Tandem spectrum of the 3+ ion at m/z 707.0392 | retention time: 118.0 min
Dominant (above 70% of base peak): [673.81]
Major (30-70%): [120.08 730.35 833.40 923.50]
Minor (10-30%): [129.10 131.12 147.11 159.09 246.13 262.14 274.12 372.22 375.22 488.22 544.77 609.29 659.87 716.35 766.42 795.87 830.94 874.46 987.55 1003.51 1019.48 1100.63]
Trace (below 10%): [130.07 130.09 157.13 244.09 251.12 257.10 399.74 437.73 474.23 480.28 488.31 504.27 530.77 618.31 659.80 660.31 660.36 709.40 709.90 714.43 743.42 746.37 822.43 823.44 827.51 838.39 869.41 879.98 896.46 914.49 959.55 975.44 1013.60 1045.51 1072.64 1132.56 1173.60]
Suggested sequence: LC[Carbamidomethyl]SLLRMILWSQNELDK
Confidence in the match: 0.99
Could also be: nothing close
Chemical formula: C93H155N25O27S2 | Monoisotopic mass: 2118.0966 Da | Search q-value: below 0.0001 | Order not shown by the fragments: L5-R6
Peaks accounted for: 147.11 (y1 +K), 262.14 (y2 +D), 375.22 (y3 +L), 504.27 (y4 +E), 618.31 (y5 +N), 746.37 (y6 +Q), 833.40 (y7 +S), 1019.48 (y8 +W), 1132.56 (y9 +L), 823.44 (y13^2+), 879.98 (y14^2+ +L), 923.50 (y15^2+ +S), 1003.51 (y16^2+ +C[Carbamidomethyl]), 274.12 (b2 +LC[Carbamidomethyl]), 743.42 (b6), 372.22 (b6^2+), 874.46 (b7 +M), 437.73 (b7^2+), 987.55 (b8 +I), 1100.63 (b9 +L), 129.10 (y1-H2O), 130.09 (y1-NH3), 914.49 (y15-H2O^2+), 246.13 (a2), 959.55 (a8), 1072.64 (a9), 244.09 (int. NE), 159.09 (imm. W)

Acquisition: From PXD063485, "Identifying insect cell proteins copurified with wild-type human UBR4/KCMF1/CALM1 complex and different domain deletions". Material from Trichoplusia ni was analysed. Experimental condition: strain: High Five cells; material: purified recombinant human UBR4/KCMF1/CALM1 complex with copurified insect proteins; extract: HisTrap affinity and size-exclusion purification. The digest was prepared with trypsin. Instrument and fragmentation method: Orbitrap Exploris 480, HCD.